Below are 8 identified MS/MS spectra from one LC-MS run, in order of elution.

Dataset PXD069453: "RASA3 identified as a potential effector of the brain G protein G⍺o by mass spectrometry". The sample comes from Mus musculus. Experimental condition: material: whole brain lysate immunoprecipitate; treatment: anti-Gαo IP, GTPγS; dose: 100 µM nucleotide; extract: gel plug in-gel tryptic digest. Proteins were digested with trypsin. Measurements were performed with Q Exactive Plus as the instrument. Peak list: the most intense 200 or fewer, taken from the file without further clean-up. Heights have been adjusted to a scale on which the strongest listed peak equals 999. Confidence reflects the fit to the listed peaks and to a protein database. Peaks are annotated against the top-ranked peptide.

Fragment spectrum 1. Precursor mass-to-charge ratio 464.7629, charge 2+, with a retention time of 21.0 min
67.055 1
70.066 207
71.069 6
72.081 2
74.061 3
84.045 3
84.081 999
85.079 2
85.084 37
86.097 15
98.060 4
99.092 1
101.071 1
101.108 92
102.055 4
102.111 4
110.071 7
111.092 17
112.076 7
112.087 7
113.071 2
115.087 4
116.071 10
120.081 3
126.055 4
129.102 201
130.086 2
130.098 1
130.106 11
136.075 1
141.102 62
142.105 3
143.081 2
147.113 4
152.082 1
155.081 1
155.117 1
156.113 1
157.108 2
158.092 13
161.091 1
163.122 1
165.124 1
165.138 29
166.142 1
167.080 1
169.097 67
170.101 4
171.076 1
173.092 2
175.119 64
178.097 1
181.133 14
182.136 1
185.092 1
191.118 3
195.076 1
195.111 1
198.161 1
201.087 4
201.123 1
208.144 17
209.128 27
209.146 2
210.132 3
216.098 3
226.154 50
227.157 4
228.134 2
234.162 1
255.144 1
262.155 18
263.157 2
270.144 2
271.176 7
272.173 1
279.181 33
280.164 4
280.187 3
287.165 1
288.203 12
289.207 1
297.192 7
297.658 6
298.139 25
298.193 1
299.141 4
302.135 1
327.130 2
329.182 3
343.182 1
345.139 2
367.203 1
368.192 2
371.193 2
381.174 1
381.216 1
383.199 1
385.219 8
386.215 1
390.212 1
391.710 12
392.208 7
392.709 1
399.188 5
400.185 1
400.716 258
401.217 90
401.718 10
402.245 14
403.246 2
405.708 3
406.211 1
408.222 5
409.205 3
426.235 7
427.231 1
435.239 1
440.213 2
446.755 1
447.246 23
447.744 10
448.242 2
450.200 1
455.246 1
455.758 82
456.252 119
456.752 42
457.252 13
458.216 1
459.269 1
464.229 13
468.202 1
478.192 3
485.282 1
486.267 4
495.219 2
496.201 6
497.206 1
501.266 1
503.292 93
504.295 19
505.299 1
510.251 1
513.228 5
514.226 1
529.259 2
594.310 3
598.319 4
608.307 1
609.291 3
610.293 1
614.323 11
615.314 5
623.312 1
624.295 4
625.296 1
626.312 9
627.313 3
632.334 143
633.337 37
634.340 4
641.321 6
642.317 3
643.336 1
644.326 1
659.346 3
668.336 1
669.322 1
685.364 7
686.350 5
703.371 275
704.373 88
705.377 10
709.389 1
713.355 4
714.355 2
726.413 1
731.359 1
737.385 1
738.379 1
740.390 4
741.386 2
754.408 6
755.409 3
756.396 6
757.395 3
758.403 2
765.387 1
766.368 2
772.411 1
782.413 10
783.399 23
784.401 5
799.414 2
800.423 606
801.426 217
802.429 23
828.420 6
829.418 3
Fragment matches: 84.081 -> imm K-NH3, 800.423 -> y7, 703.371 -> y6, 400.716 -> y7²⁺, 801.426 -> y7 13C, 70.066 -> imm P, 632.334 -> y5, 456.252 -> precursor-NH3²⁺, 503.292 -> y4, 101.108 -> a1, 401.217 -> y7²⁺ 13C, 704.373 -> y6 13C, 455.758 -> precursor-H2O²⁺, 169.097 -> int PA, 175.119 -> y1, 141.102 -> int PA-CO, 226.154 -> b2, 456.752 -> precursor-NH3²⁺ 13C, 85.084 -> imm K-NH3 13C, 633.337 -> y5 13C, 279.181 -> b3-H2O, 209.128 -> b2-NH3, 298.139 -> int PAE, 802.429 -> y7 13C2, 783.399 -> y7-NH3, 504.295 -> y4 13C, 208.144 -> b2-H2O, 86.097 -> imm L/I, 402.245 -> y3, 457.252 -> precursor-NH3²⁺ 13C2, 158.092 -> y1-NH3, 391.710 -> y7-H2O²⁺, 288.203 -> y2, 614.323 -> y5-H2O, 782.413 -> y7-H2O, 705.377 -> y6 13C2, 401.718 -> y7²⁺ 13C2, 626.312 -> int PAETNL, 385.219 -> y3-NH3, 271.176 -> y2-NH3, 297.192 -> b3, 112.087 -> imm R-NH3, 685.364 -> y6-H2O, 426.235 -> b4, 71.069 -> imm P 13C, 754.408 -> b7, 641.321 -> b6, 513.228 -> int PAETN, 784.401 -> y7-NH3 13C, 399.188 -> int PAET, 686.350 -> y6-NH3, 408.222 -> b4-H2O, 615.314 -> y5-NH3, 227.157 -> b2 13C, 624.295 -> b6-NH3, 486.267 -> y4-NH3, 280.164 -> b3-NH3, 102.055 -> imm E, 170.101 -> int PA 13C, 634.340 -> y5 13C2, 102.111 -> a1 13C, 201.087 -> int AE, 299.141 -> int PAE 13C, 210.132 -> b2-NH3 13C, 216.098 -> int TN, 84.045 -> imm E-H2O, 755.409 -> b7 13C, 409.205 -> b4-NH3, 627.313 -> int PAETNL 13C, 142.105 -> int PA-CO 13C, 329.182 -> int TNL, 74.061 -> imm T, 280.187 -> b3-H2O 13C, 157.108 -> y1-H2O, 327.130 -> int ETN-H2O, 173.092 -> int AE-CO, 345.139 -> int ETN, 228.134 -> int NL, 403.246 -> y3 13C, 209.146 -> b2-H2O 13C, 298.193 -> b3 13C, 737.385 -> b7-NH3, 726.413 -> a7, 623.312 -> b6-H2O, 302.135 -> int AET, 485.282 -> y4-H2O, 343.182 -> y6-H2O²⁺, 505.299 -> y4 13C2, 510.251 -> b5-NH3, 198.161 -> a2, 289.207 -> y2 13C, 625.296 -> b6-NH3 13C
What it could be: {"KPAETNLR": "99%"}
Formula: C39H69N13O13; Residues whose order the peaks leave open: none

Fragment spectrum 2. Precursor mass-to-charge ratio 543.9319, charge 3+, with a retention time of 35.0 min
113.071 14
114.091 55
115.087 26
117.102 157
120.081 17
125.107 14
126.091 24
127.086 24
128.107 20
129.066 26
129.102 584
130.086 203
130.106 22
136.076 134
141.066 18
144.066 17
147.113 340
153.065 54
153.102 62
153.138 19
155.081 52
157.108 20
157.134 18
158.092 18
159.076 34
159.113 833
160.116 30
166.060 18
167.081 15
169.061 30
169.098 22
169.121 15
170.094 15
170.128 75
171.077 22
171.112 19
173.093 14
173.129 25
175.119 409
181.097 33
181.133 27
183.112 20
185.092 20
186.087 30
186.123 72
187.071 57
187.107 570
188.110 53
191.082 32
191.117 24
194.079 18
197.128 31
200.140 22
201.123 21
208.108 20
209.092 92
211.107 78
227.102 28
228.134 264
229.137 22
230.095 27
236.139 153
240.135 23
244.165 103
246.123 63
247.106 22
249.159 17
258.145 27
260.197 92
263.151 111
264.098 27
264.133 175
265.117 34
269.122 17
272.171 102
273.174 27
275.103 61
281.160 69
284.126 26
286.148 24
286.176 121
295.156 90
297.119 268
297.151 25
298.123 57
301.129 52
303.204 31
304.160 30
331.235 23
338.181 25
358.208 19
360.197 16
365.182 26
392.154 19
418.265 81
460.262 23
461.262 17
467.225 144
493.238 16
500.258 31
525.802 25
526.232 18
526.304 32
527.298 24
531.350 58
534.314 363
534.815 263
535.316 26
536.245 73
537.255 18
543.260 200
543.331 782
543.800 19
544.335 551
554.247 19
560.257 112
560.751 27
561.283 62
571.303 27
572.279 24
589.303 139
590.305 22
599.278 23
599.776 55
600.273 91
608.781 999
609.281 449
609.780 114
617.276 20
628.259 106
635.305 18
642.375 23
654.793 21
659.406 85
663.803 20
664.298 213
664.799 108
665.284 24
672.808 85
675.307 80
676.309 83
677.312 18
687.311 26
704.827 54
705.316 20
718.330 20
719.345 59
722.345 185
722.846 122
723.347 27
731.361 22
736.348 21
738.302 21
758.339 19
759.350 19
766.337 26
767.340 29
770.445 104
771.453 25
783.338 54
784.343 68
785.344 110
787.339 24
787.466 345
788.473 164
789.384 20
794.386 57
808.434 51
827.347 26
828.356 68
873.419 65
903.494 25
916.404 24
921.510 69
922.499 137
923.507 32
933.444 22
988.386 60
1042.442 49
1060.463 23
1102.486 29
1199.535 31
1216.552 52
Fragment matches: 608.781 -> y11²⁺, 159.113 -> a2, 187.107 -> b2, 609.281 -> y11²⁺ 13C, 175.119 -> y1, 664.298 -> y12-NH3²⁺, 722.345 -> y13²⁺, 467.225 -> y8²⁺, 589.303 -> y4, 722.846 -> y13²⁺ 13C, 286.176 -> b3, 609.780 -> y11²⁺ 13C2, 560.257 -> y10²⁺, 664.799 -> y12-NH3²⁺ 13C, 600.273 -> y11-NH3²⁺, 295.156 -> y4²⁺, 672.808 -> y12²⁺, 599.776 -> y11-H2O²⁺, 188.110 -> b2 13C, 1216.552 -> y11, 1199.535 -> y11-NH3, 304.160 -> y2, 160.116 -> a2 13C, 723.347 -> y13²⁺ 13C2, 687.311 -> y5-NH3, 572.279 -> y4-NH3, 286.148 -> y2-H2O, 916.404 -> y8-NH3, 460.262 -> y3, 169.098 -> b2-H2O, 933.444 -> y8, 590.305 -> y4 13C, 157.108 -> y1-H2O, 663.803 -> y12-H2O²⁺, 758.339 -> y6-NH3, 158.092 -> y1-NH3
What it could be: {"SVVQPGEGTADERER": "99%"}
Formula: C65H108N22O27; Protein: Regulating synaptic membrane exocytosis protein 1 (Rims1, Q99NE5); Position in protein: 318-332; Residues whose order the peaks leave open: S1-V2, G6-E7, G8-D11

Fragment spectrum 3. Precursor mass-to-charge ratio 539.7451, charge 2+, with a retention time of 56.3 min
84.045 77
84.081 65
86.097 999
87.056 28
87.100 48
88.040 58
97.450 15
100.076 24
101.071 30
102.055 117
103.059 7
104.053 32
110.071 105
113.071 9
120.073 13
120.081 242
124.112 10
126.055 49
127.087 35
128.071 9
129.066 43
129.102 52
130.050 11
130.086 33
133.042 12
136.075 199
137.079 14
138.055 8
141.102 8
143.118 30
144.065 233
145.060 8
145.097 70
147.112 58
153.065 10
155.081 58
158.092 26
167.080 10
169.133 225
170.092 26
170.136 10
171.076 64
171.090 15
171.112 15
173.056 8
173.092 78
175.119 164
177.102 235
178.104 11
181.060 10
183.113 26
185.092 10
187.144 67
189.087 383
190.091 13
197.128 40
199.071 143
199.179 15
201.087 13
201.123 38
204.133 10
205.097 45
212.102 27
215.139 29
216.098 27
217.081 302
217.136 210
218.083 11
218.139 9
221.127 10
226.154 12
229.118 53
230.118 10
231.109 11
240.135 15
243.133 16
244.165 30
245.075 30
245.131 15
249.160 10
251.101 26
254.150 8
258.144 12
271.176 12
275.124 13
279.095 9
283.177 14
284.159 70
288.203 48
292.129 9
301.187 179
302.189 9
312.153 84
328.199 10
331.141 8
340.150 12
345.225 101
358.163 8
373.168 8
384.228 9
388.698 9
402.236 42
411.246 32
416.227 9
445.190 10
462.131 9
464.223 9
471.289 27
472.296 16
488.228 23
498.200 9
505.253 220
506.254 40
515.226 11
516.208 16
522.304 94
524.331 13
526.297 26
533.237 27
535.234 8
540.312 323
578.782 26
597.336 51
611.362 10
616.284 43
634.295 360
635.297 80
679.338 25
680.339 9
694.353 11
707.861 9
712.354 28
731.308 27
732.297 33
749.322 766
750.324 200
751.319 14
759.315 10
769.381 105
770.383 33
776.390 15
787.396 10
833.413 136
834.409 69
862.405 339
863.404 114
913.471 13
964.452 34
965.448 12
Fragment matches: 86.097 -> imm L/I, 749.322 -> y6, 189.087 -> a2, 634.295 -> y5, 862.405 -> y7, 217.081 -> b2, 505.253 -> y4, 750.324 -> y6 13C, 175.119 -> y1, 199.071 -> b2-H2O, 102.055 -> imm E, 863.404 -> y7 13C, 345.225 -> y3, 312.153 -> b3-H2O, 635.297 -> y5 13C, 84.045 -> imm E-H2O, 187.144 -> int TL-CO, 88.040 -> a1, 229.118 -> int LD, 87.100 -> imm L/I 13C, 288.203 -> y2, 616.284 -> y5-H2O, 197.128 -> int TL-H2O, 506.254 -> y4 13C, 201.123 -> int LD-CO, 732.297 -> y6-NH3, 143.118 -> int GL-CO, 245.075 -> int DE, 215.139 -> int TL, 731.308 -> y6-H2O, 158.092 -> y1-NH3, 488.228 -> y4-NH3, 171.112 -> int GL, 190.091 -> a2 13C, 340.150 -> int LDE-H2O, 271.176 -> y2-NH3, 133.042 -> imm C(cam), 218.083 -> b2 13C, 445.190 -> b4, 328.199 -> y3-NH3, 462.131 -> int DEC[Carbamidomethyl]G, 331.141 -> int C[Carbamidomethyl]GL, 358.163 -> int LDE, 103.059 -> imm E 13C
What it could be: {"DTLDEC[Carbamidomethyl]GLR": "99%"}
Formula: C42H71N13O18S; Protein: DmX-like protein 2 (Dmxl2, Q8BPN8); Position in protein: 1559-1567; Residues whose order the peaks leave open: D1-T2

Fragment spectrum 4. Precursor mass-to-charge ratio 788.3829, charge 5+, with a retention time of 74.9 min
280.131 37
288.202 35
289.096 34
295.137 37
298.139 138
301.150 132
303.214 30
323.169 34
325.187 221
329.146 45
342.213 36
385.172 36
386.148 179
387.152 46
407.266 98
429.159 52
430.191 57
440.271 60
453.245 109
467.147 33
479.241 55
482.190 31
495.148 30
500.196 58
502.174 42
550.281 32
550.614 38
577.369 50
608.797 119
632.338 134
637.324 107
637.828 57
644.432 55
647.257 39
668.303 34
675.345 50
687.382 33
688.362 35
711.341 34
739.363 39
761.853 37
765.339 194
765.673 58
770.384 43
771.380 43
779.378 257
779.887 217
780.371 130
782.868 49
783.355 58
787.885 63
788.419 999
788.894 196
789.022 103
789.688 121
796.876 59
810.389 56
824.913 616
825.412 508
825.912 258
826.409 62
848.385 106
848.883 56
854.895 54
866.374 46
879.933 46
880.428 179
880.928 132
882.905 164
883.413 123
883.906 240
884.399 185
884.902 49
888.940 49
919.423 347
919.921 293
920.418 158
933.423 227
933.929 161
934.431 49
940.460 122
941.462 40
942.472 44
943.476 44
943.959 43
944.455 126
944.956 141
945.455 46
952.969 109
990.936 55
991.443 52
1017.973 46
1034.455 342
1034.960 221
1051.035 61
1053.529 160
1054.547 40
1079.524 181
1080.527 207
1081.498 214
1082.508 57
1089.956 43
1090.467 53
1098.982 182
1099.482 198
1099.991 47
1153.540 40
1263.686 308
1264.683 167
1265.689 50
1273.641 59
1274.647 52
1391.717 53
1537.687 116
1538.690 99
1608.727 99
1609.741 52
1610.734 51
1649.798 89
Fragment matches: 824.913 -> y13²⁺, 825.412 -> y13²⁺ 13C, 919.423 -> b17²⁺, 1263.686 -> y10, 919.921 -> b17²⁺ 13C, 825.912 -> y13²⁺ 13C2, 883.906 -> b16²⁺, 325.187 -> int PVQ, 1081.498 -> b9, 386.148 -> int QPC[Carbamidomethyl], 880.428 -> y14-NH3²⁺, 1264.683 -> y10 13C, 1053.529 -> y8, 920.418 -> b17²⁺ 13C2, 944.956 -> y15-NH3²⁺ 13C, 632.338 -> y10²⁺, 880.928 -> y14-NH3²⁺ 13C, 301.150 -> b3, 944.455 -> y15-NH3²⁺, 940.460 -> y7, 453.245 -> int PVQQ, 952.969 -> y15²⁺, 637.324 -> b11-H2O²⁺, 848.385 -> b15²⁺, 826.409 -> y13²⁺ 13C3, 1051.035 -> y17²⁺, 440.271 -> y3, 1273.641 -> b11-H2O, 430.191 -> b4, 637.828 -> b11-H2O²⁺ 13C, 1082.508 -> b9 13C, 848.883 -> b15²⁺ 13C, 1391.717 -> y11, 1274.647 -> b11-H2O 13C, 1265.689 -> y10 13C2, 888.940 -> y14²⁺, 782.868 -> b14²⁺, 387.152 -> int EQE, 945.455 -> y15-NH3²⁺ 13C2, 879.933 -> y14-H2O²⁺, 329.146 -> int QAE, 943.476 -> y7 13C3, 942.472 -> y7 13C2, 943.959 -> y15-H2O²⁺, 941.462 -> y7 13C, 550.614 -> y13³⁺ 13C, 289.096 -> int C[Carbamidomethyl]Q, 550.281 -> y13³⁺, 303.214 -> y2
What it could be: {"TQAEQEKEHPIESGMAAPVQQPC[Carbamidomethyl]QPILNEQEHRK": "90%"}
Formula: C165H265N51O57S2; Protein: Myosin phosphatase Rho-interacting protein (Mprip, Q5SWZ5); Position in protein: 1370-1403; Residues whose order the peaks leave open: T1-A3, Q5-H9, P10-G14, P18-V19, P22-C23, P25-I26, N28-E31, R33-K34
Looks chimeric with: APESDTGDEDQDQERDAVFLK (3+), giving 298.139 -> b3, 385.172 -> b4, 407.266 -> y3, 500.196 -> b5, 577.369 -> y5

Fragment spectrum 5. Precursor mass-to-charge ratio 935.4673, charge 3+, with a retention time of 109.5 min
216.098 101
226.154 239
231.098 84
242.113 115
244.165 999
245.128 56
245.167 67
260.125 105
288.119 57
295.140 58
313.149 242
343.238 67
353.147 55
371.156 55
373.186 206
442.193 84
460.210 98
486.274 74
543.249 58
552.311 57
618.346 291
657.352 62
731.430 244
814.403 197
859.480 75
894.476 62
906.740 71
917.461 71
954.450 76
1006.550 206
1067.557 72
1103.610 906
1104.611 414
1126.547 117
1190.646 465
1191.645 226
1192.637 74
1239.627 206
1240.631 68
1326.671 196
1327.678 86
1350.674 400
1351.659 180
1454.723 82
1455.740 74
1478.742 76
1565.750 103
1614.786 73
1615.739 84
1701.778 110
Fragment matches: 244.165 -> y2, 1103.610 -> y10, 1190.646 -> y11, 1104.611 -> y10 13C, 1350.674 -> y12, 618.346 -> y6, 731.430 -> y7, 313.149 -> b4-H2O, 226.154 -> y2-H2O, 1191.645 -> y11 13C, 1239.627 -> b12, 1006.550 -> y9, 373.186 -> int PFQ, 814.403 -> b8, 1326.671 -> b13, 1126.547 -> b11, 242.113 -> b3-H2O, 1701.778 -> b16, 260.125 -> b3, 1565.750 -> y14, 216.098 -> int SQ, 460.210 -> b5, 1327.678 -> b13 13C, 442.193 -> b5-H2O, 231.098 -> int ET, 1454.723 -> b14, 1478.742 -> y13, 859.480 -> y8, 486.274 -> int PFQL, 1614.786 -> b15, 1240.631 -> b12 13C, 245.167 -> y2 13C, 343.238 -> y3, 543.249 -> b6-H2O, 288.119 -> int SAE, 552.311 -> y10²⁺, 245.128 -> int PF
What it could be: {"TASAETPRPSQLSQC[Carbamidomethyl]SPFQLSTSVPK": "99%"}
Formula: C119H194N34O42S; Protein: Signal-induced proliferation-associated 1-like protein 3 (Sipa1l3, G3X9J0); Position in protein: 1412-1437; Residues whose order the peaks leave open: T1-S3, A4-E5, T6-R8, P9-Q11, S21-S23, P25-K26

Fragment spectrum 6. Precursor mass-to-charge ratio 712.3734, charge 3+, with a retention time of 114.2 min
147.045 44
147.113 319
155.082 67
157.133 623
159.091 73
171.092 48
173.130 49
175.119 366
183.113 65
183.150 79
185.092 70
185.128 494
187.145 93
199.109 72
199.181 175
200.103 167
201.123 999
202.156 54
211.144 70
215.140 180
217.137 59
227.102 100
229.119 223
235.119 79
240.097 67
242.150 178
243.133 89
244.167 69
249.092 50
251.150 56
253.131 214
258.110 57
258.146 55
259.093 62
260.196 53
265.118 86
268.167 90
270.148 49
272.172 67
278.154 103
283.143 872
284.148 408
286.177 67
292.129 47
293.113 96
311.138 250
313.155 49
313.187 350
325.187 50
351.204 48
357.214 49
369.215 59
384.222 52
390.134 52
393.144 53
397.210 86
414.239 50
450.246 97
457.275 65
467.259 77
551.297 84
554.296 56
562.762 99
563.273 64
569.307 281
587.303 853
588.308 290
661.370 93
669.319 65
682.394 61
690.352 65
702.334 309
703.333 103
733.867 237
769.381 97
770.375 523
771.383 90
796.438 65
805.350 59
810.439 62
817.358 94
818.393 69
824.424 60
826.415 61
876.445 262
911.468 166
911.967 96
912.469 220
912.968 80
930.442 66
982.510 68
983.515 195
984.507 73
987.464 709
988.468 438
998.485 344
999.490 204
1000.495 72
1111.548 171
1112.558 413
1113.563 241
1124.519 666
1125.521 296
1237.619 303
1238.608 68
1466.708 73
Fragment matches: 587.303 -> y4, 987.464 -> y8, 1124.519 -> y9, 157.133 -> a2, 185.128 -> b2, 988.468 -> y8 13C, 175.119 -> y1, 313.187 -> b3, 702.334 -> y5, 1237.619 -> y10, 1125.521 -> y9 13C, 588.308 -> y4 13C, 876.445 -> y15²⁺, 733.867 -> y12²⁺, 703.333 -> y5 13C, 562.762 -> y9²⁺, 769.381 -> y13²⁺, 450.246 -> y3, 817.358 -> y6, 268.167 -> int ATL-H2O, 467.259 -> b5-H2O, 1466.708 -> y12, 286.177 -> int ATL, 930.442 -> y7, 384.222 -> b4, 357.214 -> int ATLA
What it could be: {"ALQATLATQLHGIDDHFQR": "99%"}
Formula: C93H147N29O29; Protein: Glypican-1 (Gpc1, Q9QZF2); Position in protein: 95-113; Residues whose order the peaks leave open: A1-L2, T5-L6, T8-Q9, F17-Q18

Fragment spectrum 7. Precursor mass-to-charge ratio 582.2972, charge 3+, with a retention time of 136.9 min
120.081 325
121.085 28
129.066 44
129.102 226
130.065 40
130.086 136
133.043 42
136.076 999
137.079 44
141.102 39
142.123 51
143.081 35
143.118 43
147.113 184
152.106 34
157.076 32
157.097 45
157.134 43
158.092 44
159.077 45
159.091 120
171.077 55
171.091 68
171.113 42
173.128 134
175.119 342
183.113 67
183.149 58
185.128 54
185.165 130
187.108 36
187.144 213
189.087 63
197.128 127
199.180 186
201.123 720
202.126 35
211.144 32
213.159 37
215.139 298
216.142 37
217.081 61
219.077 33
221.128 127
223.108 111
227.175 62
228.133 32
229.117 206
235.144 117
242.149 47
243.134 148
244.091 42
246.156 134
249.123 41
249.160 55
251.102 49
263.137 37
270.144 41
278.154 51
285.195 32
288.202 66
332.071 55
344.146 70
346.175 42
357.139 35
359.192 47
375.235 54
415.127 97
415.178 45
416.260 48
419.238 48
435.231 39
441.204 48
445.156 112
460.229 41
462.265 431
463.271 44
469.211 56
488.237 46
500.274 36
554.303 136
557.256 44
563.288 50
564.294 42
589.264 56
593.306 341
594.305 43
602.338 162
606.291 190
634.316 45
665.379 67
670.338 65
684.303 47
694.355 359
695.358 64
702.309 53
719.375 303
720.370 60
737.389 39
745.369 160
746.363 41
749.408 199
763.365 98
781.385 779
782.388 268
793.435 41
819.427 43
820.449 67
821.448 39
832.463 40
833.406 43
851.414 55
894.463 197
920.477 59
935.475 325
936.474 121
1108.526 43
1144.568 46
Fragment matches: 136.076 -> imm Y, 781.385 -> y7, 462.265 -> y4, 694.355 -> y6, 175.119 -> y1, 593.306 -> y5, 215.139 -> b2, 782.388 -> y7 13C, 187.144 -> a2, 894.463 -> y8, 197.128 -> b2-H2O, 763.365 -> y7-H2O, 288.202 -> y2, 670.338 -> b7-H2O, 695.358 -> y6 13C, 851.414 -> b8, 375.235 -> y3, 359.192 -> int TGLS, 488.237 -> b5, 1144.568 -> y10, 463.271 -> y4 13C, 158.092 -> y1-NH3, 137.079 -> imm Y 13C, 594.305 -> y5 13C, 833.406 -> b8-H2O, 216.142 -> b2 13C
What it could be: {"ITDTGLSYLSTMSSLR": "99%"}
Formula: C74H125N19O27S; Protein: F-box/LRR-repeat protein 16 (Fbxl16, A2RT62); Position in protein: 385-400; Residues whose order the peaks leave open: I1-T2, D3-G5, S7-Y8

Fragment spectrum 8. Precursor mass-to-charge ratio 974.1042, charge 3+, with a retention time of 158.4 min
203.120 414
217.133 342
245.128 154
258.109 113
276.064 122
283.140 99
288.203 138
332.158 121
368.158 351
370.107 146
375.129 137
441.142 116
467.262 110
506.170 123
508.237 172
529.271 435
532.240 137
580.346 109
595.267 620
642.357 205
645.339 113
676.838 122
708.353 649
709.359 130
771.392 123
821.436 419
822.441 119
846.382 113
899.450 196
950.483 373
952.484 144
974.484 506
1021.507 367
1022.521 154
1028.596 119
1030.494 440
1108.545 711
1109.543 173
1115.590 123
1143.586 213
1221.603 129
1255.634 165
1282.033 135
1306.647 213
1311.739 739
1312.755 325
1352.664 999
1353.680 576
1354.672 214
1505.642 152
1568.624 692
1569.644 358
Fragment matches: 1352.664 -> y12, 1108.545 -> y10, 1568.624 -> b13, 708.353 -> y6, 595.267 -> y5, 821.436 -> y7, 203.120 -> a2, 950.483 -> y8, 1021.507 -> y9, 217.133 -> int PF-CO, 1109.543 -> y10 13C, 508.237 -> y4, 245.128 -> int PF, 375.129 -> int VC[Carbamidomethyl]D, 532.240 -> int PFSAE, 709.359 -> y6 13C, 506.170 -> b4, 676.838 -> y12²⁺, 276.064 -> int C[Carbamidomethyl]D, 332.158 -> int PFS, 822.441 -> y7 13C
What it could be: {"MVC[Carbamidomethyl]DVVSRM[Oxidation]EDTEPFSAELLSAMMR": "85%"}
Formula: C120H198N32O42S5; Protein: Guanine nucleotide-binding protein G(o) subunit alpha (Gnao1, P18872); Position in protein: 106-130; Residues whose order the peaks leave open: M1-D4, V5-E13, P14-F15, A22-R25